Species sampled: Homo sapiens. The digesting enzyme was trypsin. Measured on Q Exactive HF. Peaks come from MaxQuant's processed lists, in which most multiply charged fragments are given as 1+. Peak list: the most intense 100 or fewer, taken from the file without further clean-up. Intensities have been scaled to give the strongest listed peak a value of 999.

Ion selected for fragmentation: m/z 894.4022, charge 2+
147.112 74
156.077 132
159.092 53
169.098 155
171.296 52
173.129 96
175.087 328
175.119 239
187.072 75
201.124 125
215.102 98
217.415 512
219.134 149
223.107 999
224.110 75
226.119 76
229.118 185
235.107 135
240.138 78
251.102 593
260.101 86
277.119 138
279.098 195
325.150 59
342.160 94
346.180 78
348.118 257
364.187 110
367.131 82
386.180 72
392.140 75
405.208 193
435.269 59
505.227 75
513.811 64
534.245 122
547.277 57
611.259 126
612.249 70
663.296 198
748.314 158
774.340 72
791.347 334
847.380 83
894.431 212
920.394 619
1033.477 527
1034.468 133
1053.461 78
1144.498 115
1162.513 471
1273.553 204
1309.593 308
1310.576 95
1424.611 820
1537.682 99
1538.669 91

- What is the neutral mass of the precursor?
  Using (m/z − 1.00728) × 2, the mass is 1786.790 Da.

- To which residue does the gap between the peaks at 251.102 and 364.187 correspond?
  For a gap of 113.085, the match is leucine or isoleucine (L/I), with residue mass 113.084.

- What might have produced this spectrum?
  SYIDFEIEQEETER (near certain, 99%)

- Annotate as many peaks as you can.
  - 175.119: y1
- 405.208: y3
- 534.245: y4
- 663.296: y5
- 791.347: y6
- 920.394: y7
- 1033.477: y8
- 1162.513: y9
- 1309.593: y10
- 1424.611: y11
- 1537.682: y12
- 251.102: b2
- 364.187: b3
- 1144.498: y9-H2O
- 346.180: b3-H2O
- 223.107: a2
- 201.124: internal ID-CO
- 229.118: internal ID
- 277.119: internal FE
- 505.227: internal IDFE
- 224.110: a2 13C

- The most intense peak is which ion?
  You are looking at a2 at m/z 223.107, which corresponds to the first 2 residues (SY), charge 1+, minus CO.

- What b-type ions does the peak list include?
  b2 and b3.

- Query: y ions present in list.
  y1, y3, y4, y5, y6, y7, y8, y9, y10, y11 and y12.